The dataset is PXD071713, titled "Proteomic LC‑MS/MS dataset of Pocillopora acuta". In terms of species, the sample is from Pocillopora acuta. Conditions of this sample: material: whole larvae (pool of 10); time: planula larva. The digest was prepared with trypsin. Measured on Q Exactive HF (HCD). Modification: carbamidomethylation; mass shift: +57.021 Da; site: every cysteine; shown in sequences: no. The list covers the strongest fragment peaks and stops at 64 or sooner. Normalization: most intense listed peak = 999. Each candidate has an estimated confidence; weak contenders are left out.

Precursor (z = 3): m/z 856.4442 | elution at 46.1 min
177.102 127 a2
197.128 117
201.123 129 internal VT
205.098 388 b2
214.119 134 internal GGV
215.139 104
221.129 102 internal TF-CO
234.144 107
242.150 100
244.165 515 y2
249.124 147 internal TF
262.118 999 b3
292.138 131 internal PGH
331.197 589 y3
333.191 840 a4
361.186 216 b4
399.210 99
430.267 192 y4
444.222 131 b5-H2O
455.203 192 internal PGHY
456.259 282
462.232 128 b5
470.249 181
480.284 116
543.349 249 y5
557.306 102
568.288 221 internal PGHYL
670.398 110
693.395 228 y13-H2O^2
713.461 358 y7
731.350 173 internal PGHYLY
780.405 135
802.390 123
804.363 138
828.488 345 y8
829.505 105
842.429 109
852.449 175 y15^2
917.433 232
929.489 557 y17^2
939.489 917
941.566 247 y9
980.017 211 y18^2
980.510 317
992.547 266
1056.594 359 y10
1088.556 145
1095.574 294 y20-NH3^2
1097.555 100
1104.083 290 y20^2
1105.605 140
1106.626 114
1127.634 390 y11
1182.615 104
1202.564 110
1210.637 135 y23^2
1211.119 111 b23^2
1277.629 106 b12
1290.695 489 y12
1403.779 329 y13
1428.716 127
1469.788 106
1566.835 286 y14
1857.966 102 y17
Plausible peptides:
1. FGGVTFTPGHYLYADLDGIIVSPK | firm, 99%
Cleavages seen: 21 of 23
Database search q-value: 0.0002
Observed mass: 2566.311 Da
Residues the ladder does not order: P8-G9, G18-I19